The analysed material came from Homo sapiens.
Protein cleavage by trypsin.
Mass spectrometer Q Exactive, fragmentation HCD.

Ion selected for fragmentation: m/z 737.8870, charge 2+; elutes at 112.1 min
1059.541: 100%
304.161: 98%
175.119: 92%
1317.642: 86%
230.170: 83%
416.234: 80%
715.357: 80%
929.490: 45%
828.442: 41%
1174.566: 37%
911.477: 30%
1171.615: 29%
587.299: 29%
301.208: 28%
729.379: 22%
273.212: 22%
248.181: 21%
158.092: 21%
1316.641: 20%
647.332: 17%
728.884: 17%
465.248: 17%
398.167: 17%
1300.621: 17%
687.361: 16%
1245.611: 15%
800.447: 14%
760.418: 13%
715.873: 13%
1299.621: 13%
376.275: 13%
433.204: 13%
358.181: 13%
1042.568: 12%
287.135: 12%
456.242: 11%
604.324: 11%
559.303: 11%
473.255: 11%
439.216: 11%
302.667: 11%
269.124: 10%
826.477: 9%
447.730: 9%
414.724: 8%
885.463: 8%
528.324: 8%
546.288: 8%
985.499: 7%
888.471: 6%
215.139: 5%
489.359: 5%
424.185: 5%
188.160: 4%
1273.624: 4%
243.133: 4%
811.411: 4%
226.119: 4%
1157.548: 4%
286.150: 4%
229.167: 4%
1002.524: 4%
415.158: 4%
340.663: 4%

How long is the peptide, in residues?
11 residues.

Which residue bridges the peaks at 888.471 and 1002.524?
Spacing 114.053 -> asparagine (N), residue mass 114.043.

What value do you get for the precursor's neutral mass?
1473.759 Da, found by subtracting 1.00728 from the m/z and multiplying the difference by 2.

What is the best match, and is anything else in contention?
1) [+229.1629]-ADGNQLTLEER - 99%

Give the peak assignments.
158.092 (y1-NH3), 175.119 (y1), 215.139 (internal LT), 230.170 (whole tag), 243.133 (internal LE), 273.212 (a1), 286.150 (y2-H2O), 287.135 (y2-NH3), 301.208 (b1), 304.161 (y2), 415.158 (internal DGNQ), 416.234 (b2), 433.204 (y3), 473.255 (b3), 546.288 (y4), 559.303 (a4), 587.299 (b4), 647.332 (y5), 687.361 (a5), 715.357 (b5), 728.884 (precursor-H2O²⁺), 729.379 (precursor-NH3²⁺), 760.418 (y6), 800.447 (a6), 811.411 (b6-NH3), 828.442 (b6), 888.471 (y7), 911.477 (b7-H2O), 929.490 (b7), 985.499 (y8-NH3), 1002.524 (y8), 1042.568 (b8), 1059.541 (y9), 1157.548 (y10-NH3), 1171.615 (b9), 1174.566 (y10)

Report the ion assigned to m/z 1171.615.
The m/z 1171.615 peak is b9, meaning the first 9 residues (ADGNQLTLE), charge 1+.